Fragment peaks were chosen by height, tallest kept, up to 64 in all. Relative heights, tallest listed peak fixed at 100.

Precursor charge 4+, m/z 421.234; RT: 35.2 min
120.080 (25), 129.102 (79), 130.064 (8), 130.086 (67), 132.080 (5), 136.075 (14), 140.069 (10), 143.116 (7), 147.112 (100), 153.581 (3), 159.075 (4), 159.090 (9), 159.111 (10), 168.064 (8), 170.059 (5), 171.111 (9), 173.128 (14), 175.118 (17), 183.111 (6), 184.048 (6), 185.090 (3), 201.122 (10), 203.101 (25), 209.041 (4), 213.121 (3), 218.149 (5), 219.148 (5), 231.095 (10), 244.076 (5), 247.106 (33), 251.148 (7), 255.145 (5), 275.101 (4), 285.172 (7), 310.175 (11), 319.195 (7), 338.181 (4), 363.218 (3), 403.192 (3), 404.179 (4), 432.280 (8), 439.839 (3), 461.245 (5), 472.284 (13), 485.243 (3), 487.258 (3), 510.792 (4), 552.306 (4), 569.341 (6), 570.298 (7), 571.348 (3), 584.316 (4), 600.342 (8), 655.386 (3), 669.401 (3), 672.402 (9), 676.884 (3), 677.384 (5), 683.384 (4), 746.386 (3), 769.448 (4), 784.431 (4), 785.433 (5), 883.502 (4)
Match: TEVDNRVVTVHLTAK [very strong]
Modifications: none
Calculated mass: 1680.9159 Da
Share of listed intensity explained: 51%
Source protein: Transcriptional regulator, MarR family (NITMOv2_3818, A0A0K2GGW6)
Location: 93-107
Organism: Nitrospira moscoviensis
Neutral mass: 1680.907 Da
Annotated peaks: y1 at 147.112 | y1-H2O at 129.102 | y1-NH3 at 130.086 | a2 at 203.101 | y2-NH3 at 201.122 | b2 at 231.095 | y4 at 432.280 | y5^2 at 285.172 | y3 at 319.195 | y5 at 569.341 | y2 at 218.149 | y12^2 13C at 677.384 | y7 at 769.448 | internal-TVH at 338.181 | y5-NH3 at 552.306 | y12^2 at 676.884 | internal-VDNR at 485.243

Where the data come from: The material is from Nitrospira moscoviensis. Experimental condition: run type: fraction series; strain: M-1; genome: NZ_CP011801.1; material: cells; medium: NOB mineral salts medium with nitrite; setting: membrane bioreactor, steady state; extract: soluble protein fraction, high pH reversed-phase fractionated; fraction: high pH fraction 4. Protease: trypsin. Instrument | Q Exactive.